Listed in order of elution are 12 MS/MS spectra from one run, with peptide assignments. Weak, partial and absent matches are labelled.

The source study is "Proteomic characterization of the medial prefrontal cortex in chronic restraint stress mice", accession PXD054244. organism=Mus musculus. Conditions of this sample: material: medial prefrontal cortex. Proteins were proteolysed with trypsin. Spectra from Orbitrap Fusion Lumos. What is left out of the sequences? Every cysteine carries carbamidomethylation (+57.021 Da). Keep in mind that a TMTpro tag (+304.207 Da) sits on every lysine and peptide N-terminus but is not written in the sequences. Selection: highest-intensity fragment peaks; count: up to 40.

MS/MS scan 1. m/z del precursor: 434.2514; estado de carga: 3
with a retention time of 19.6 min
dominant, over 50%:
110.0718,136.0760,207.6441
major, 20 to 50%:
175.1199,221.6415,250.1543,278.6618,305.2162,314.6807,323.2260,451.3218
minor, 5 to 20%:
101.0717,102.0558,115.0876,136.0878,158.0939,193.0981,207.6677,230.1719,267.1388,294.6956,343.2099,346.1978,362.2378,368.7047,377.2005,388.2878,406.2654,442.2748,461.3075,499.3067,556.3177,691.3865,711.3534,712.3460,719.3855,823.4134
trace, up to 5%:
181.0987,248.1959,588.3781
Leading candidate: unknown

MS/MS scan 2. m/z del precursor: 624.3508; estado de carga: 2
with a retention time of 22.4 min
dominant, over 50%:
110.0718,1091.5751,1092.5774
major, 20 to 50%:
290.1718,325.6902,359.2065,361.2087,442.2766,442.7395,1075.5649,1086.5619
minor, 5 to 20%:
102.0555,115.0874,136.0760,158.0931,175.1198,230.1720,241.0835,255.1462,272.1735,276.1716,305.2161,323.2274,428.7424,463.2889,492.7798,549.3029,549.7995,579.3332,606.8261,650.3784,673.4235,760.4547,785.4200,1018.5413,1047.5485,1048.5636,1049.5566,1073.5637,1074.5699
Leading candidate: GTPISESPR, 0.95
Labelled peaks: y3+ at 359.2065, y2-NH3+ at 255.1462, y1+ at 175.1198, b2+ at 463.2889, Imm-E at 102.0555, y7+ at 785.4200, intact tag at 305.2161, y2+ at 272.1735, b5+ at 760.4547, y1-NH3+ at 158.0931, b4+ at 673.4235

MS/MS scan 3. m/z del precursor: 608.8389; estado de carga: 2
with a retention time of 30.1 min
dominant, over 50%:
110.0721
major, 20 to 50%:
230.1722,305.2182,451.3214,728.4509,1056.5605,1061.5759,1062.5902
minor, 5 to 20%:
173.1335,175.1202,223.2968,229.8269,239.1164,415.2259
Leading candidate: no reliable match

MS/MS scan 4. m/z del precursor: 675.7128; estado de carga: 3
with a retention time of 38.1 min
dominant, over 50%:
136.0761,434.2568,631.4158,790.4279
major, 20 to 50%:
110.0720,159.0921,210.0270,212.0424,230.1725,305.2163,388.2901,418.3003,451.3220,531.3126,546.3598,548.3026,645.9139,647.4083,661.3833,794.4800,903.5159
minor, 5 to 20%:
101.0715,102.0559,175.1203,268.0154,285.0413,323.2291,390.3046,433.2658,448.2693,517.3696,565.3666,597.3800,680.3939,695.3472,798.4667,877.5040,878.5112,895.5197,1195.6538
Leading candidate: GGEIEILNNTDNK, 0.90
Labelled peaks: b5+ at 790.4279, intact tag at 305.2163, b4+ at 661.3833, b3+ at 548.3026, y1+ at 451.3220, b6+ at 903.5159, y2+ at 565.3666, Imm-E at 102.0559, y3+ at 680.3939

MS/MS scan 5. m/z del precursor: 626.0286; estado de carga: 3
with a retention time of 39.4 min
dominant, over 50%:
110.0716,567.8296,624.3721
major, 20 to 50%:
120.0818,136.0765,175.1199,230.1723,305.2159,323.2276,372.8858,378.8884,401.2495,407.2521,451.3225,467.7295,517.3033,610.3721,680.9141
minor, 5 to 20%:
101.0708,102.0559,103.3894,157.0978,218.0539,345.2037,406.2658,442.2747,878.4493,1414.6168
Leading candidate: not identified

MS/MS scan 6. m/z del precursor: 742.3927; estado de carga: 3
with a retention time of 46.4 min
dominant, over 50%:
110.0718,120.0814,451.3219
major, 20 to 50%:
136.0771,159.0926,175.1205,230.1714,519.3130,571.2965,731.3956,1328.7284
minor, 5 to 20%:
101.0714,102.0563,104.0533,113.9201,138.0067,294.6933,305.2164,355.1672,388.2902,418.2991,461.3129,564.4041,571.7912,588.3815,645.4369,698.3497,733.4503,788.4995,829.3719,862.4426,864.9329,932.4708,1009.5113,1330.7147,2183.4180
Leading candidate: VDPDMFNGSIAWHK, 0.75 / something unlisted, 0.25
Labelled peaks: y1+ at 451.3219, Imm-H at 110.0718, Imm-F at 120.0814, b2+ at 519.3130, b4+ at 731.3956, Imm-W at 159.0926, intact tag at 305.2164, b5+ at 862.4426, y2+ at 588.3815, y2++ at 294.6933, b6+ at 1009.5113, Imm-M at 104.0533

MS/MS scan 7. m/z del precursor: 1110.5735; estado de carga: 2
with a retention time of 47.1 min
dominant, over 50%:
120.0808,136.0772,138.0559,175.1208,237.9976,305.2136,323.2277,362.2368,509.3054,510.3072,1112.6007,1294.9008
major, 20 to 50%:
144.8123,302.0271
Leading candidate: unidentified

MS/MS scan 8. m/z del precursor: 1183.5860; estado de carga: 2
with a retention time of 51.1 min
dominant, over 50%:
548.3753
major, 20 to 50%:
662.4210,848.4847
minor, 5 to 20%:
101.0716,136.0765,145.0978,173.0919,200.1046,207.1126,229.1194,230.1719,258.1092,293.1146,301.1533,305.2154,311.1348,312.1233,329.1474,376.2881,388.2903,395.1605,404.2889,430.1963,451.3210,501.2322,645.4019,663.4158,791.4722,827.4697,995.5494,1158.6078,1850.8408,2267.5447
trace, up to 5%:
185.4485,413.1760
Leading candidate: not identified

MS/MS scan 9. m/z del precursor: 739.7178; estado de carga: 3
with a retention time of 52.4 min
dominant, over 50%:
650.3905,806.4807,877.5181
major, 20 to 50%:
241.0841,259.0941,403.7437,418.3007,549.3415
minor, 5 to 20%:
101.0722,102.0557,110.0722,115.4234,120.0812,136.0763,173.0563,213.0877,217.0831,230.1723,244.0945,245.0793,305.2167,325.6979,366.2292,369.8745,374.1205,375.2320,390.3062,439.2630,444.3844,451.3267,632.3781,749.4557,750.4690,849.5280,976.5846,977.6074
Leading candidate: unassigned

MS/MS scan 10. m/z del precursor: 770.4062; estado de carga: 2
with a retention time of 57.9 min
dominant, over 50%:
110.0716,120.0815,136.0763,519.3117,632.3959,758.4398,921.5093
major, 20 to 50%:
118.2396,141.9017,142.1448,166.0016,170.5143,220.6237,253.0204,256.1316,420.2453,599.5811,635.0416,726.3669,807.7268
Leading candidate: none found

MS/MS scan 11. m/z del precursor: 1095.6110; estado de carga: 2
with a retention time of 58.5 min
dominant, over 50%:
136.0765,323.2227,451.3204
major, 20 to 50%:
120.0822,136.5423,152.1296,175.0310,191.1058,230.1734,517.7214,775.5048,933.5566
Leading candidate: unknown

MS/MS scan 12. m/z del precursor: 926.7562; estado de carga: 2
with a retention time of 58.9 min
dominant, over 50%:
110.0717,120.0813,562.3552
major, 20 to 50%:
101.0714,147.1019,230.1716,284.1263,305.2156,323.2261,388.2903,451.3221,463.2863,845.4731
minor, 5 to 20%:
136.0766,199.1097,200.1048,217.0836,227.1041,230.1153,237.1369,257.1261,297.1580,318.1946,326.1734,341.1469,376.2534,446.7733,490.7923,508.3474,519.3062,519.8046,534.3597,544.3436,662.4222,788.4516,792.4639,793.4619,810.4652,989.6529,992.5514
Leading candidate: unassigned